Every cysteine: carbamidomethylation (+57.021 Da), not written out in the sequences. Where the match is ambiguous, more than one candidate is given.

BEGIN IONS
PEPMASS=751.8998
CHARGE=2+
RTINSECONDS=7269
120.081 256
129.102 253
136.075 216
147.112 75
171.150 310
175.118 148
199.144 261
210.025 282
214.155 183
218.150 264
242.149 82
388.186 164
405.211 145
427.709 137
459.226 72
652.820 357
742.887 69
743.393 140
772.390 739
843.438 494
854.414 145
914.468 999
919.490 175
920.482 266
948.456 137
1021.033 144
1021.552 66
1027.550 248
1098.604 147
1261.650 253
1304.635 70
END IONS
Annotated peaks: 175.12 y1 +R, 772.39 y7, 843.44 y8 +A, 914.47 y9 +A, 1027.55 y10 +I, 1098.60 y11 +A, 1261.65 y12 +Y, 242.15 b2 +QL, 405.21 b3 +Y, 388.19 b3-NH3, 459.23 b4-NH3, 214.16 a2, 742.89 precursor-H2O++, 743.39 precursor-NH3++, 136.08 imm. Y
Best hit: QLYAIAAPDASVQR
Assignment confidence: 99%
Monoisotopic mass: 1501.7889 Da
Explained intensity: 56%
Cleavages seen: 7 of 13
Protein: Spermidine/putrescine ABC transporter-periplasmic subunit (spuD, Q88CJ9)
Taxon: Pseudomonas putida

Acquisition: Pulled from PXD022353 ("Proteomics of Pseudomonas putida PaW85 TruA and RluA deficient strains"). The sample originates from Pseudomonas putida KT2440. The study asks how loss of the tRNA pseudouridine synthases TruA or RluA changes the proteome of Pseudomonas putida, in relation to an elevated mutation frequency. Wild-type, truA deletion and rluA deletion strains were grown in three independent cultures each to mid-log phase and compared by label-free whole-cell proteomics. Recorded for this sample: strain: PaW85 (KT2440 isogenic); material: whole cells; genotype: rluA deletion; medium: M9 glucose + casamino acids; time: mid-log phase. Protease used: trypsin. The data come from LTQ Orbitrap XL.